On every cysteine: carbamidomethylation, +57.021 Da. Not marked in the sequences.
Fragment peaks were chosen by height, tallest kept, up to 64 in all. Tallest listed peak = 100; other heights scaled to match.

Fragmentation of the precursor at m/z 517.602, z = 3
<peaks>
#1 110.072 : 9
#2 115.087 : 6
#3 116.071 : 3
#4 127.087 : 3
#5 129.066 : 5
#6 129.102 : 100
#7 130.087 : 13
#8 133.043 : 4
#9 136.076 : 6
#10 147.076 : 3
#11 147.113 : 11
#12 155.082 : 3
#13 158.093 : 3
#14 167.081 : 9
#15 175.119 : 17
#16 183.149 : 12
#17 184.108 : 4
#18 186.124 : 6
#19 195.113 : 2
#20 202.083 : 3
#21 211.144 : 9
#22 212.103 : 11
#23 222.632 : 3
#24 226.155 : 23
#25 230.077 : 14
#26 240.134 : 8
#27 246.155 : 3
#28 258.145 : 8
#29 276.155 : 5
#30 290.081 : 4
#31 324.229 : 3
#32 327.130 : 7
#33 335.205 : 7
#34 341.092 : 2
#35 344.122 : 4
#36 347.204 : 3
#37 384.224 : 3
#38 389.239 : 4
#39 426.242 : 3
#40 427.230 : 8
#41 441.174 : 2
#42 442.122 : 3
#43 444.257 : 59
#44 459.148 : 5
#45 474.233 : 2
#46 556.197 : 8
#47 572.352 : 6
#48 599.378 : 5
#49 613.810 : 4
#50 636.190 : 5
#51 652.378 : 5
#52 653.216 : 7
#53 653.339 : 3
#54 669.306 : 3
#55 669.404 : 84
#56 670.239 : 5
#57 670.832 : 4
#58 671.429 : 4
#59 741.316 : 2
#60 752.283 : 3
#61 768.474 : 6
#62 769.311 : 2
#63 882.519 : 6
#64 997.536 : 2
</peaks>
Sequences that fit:
1) IPNDNDNVPKPTAR [very strong, 99%]
Mods: none
Chemical formula: C65H107N21O23
Monoisotopic mass: 1549.7849 Da
Neutral mass: 1549.784 Da
Order taken from the database: I1-P2, D4-N5
What each peak is: {"669.404": "y6", "444.257": "y4", "226.155": "internal PK", "175.119": "y1", "230.077": "internal ND", "183.149": "a2", "212.103": "internal PN", "211.144": "b2", "427.230": "y4-NH3", "556.197": "internal PNDND", "335.205": "y6(2+)", "327.130": "internal PND", "572.352": "y5", "882.519": "y8", "768.474": "y7", "670.239": "internal PNDNDN", "652.378": "y6-NH3", "459.148": "internal NDND", "670.832": "y12(2+)", "344.122": "internal NDN", "184.108": "internal PN-CO", "613.810": "y11(2+)", "222.632": "y4(2+)", "246.155": "y2", "426.242": "y4-H2O", "347.204": "y3", "202.083": "internal ND-CO", "158.093": "y1-NH3", "441.174": "internal PNDN", "997.536": "y9"}

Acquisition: Protease: trypsin. Precursor fragmentation: HCD.